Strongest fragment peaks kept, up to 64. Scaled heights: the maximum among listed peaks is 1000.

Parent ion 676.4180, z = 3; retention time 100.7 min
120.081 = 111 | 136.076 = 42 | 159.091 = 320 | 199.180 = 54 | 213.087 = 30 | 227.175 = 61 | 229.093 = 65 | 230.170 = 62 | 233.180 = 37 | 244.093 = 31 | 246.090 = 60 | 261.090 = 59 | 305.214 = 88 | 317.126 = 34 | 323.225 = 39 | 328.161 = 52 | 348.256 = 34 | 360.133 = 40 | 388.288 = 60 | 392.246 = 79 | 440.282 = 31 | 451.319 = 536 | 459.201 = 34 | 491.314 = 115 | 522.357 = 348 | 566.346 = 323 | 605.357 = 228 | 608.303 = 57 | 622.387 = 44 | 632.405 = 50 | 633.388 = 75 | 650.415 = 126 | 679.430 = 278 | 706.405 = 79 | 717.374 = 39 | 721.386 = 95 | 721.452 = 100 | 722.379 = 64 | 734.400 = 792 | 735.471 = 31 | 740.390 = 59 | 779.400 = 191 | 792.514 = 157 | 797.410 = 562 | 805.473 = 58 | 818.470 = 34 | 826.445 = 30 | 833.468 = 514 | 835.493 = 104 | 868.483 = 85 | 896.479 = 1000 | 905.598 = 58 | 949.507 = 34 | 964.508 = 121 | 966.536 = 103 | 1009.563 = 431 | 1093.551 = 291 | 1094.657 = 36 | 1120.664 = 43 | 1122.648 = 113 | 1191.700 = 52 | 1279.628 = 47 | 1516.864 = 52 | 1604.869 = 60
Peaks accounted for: 451.319 is y1 +K[TMTpro] | 566.346 is y2 +D | 679.430 is y3 +L | 792.514 is y4 +L | 905.598 is y5 +L | 740.390 is b4 | 797.410 is b5 +G | 896.479 is b6 +V | 1009.563 is b7 +I | 1122.648 is b8 +L | 722.379 is b4-18 | 779.400 is b5-18 | 868.483 is a6 | 1094.657 is a8 | 199.180 is int. IL-28 | 227.175 is int. IL | 136.076 is Imm-Y | 305.214 is whole tag
Match: [TMTpro]-GYNTGVILLLLDK[TMTpro]
Match probability: 99%
Modified residues: a TMTpro tag on the N-terminus and a TMTpro tag on K13; Elemental formula: C82[13C]14H161N17[15N]4O25; Precursor error: -0.1 ppm; Intensity explained: 46%; Bonds covered: 9 of 12; Protein: LARGE xylosyl- and glucuronyltransferase 1 (Large1, A0A0G2K618); Residues: 294-306; Taxon: Rattus norvegicus; Residues whose order the peaks leave open: G1-T4

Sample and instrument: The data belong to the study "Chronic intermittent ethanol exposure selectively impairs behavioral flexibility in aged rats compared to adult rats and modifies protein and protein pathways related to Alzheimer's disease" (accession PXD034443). Species of origin: Rattus norvegicus. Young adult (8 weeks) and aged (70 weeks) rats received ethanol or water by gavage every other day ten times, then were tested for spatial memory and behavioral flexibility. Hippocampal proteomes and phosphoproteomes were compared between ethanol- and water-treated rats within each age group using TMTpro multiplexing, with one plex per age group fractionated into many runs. Experimental condition: material: hippocampus; time: aged (70 weeks old at start); tmt mix: ethanol gavage and water gavage rats; fraction: 19. The protease used was trypsin. Mass spectrometer: Q Exactive HF.